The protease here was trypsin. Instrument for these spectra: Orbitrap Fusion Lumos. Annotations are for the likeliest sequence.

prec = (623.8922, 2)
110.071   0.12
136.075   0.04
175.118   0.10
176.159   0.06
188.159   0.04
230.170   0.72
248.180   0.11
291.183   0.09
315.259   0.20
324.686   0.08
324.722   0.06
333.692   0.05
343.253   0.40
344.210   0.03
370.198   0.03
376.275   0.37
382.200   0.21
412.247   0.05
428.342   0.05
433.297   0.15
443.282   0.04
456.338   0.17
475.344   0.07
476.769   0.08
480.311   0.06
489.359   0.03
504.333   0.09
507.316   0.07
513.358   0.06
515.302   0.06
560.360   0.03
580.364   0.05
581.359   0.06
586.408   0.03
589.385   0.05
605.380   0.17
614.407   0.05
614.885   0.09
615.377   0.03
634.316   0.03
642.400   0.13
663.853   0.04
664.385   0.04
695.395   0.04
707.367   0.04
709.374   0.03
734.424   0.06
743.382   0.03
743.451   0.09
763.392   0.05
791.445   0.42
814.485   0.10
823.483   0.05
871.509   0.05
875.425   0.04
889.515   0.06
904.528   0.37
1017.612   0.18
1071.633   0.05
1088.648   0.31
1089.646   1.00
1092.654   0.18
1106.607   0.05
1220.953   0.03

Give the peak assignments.
376.275 -> y_1 +K[+229.1629], 433.297 -> y_2 +G, 504.333 -> y_3 +A, 605.380 -> y_4 +T, 734.424 -> y_5 +E, 791.445 -> y_6 +G, 904.528 -> y_7 +I, 343.253 -> b_1 +[+229.1629]-L, 456.338 -> b_2 +I, 513.358 -> b_3 +G, 642.400 -> b_4 +E, 743.451 -> b_5 +T, 814.485 -> b_6 +A, 871.509 -> b_7 +G, 315.259 -> a_1, 428.342 -> a_2, 614.407 -> a_4, 614.885 -> prec-H2O^2+, 615.377 -> prec-NH3^2+, 230.170 -> intact tag

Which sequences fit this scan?
[+229.1629]-LIGETAGK[+229.1629] - 99%

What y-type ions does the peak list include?
y1, y2, y3, y4, y5, y6 and y7.

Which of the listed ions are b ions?
b1, b2, b3, b4, b5, b6 and b7.